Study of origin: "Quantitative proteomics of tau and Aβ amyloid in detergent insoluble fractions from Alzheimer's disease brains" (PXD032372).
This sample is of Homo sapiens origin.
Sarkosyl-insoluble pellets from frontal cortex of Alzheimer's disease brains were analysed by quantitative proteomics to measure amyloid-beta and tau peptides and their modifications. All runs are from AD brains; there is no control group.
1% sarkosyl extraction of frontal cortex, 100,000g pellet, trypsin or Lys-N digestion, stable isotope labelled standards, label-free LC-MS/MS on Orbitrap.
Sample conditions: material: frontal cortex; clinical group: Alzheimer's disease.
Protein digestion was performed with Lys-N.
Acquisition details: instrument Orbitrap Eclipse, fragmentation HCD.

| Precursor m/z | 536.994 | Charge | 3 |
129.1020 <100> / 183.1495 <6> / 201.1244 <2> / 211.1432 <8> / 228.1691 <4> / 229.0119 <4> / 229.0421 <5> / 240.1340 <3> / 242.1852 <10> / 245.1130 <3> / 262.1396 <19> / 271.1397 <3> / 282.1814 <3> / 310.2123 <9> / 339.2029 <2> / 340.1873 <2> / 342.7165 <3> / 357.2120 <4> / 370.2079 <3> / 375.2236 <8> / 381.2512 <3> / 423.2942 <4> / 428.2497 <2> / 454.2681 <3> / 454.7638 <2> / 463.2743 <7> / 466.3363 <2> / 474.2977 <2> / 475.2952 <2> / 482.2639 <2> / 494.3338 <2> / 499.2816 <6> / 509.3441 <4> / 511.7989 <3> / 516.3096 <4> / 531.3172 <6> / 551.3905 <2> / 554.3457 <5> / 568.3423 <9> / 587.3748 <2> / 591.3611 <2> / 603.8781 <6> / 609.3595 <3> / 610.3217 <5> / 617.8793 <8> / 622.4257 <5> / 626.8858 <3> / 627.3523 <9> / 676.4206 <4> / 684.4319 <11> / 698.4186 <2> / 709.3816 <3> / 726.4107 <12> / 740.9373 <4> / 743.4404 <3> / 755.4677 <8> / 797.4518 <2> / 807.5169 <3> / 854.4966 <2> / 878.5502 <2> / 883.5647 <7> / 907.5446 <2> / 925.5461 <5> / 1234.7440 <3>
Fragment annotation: 183.1495 (int(PL-CO)); 211.1432 (int(PL)); 228.1691 (int(VK)); 240.1340 (b2-H2O); 242.1852 (int(LK)); 245.1130 (y2-NH3); 262.1396 (y2); 271.1397 (int(AAQ)); 282.1814 (int(APL)); 310.2123 (int(PLV)); 339.2029 (b3-H2O); 340.1873 (b3-NH3); 342.7165 (y6^2); 357.2120 (b3); 370.2079 (int(VAAQ)); 375.2236 (y3); 381.2512 (int(APLV)); 423.2942 (int(PLVL)); 428.2497 (b4); 454.2681 (b9-H2O^2); 454.7638 (b9-NH3^2); 463.2743 (b9^2); 474.2977 (y4); 482.2639 (b5-NH3); 499.2816 (b5); 511.7989 (b10^2); 531.3172 (precursor-NH3^3); 551.3905 (int(PLVLK)); 568.3423 (b11^2); 587.3748 (y5); 591.3611 (y11^2); 609.3595 (b12-NH3^2); 610.3217 (b6-NH3); 617.8793 (b12^2); 626.8858 (y12^2); 627.3523 (b6); 676.4206 (y13^2); 684.4319 (y6); 698.4186 (a7); 709.3816 (b7-NH3); 726.4107 (b7); 740.9373 (y14^2); 755.4677 (y7); 854.4966 (b8); 883.5647 (y8); 907.5446 (b9-H2O); 925.5461 (b9); 1234.7440 (b12)
Proposed peptide: KEVAAQVKAPLVLKD
Assignment confidence: high, 99%
Molecular formula: C73H129N19O21
Theoretical neutral mass: 1607.9610 Da
Cleavages seen: 13 of 14
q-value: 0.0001
Taxon: Homo sapiens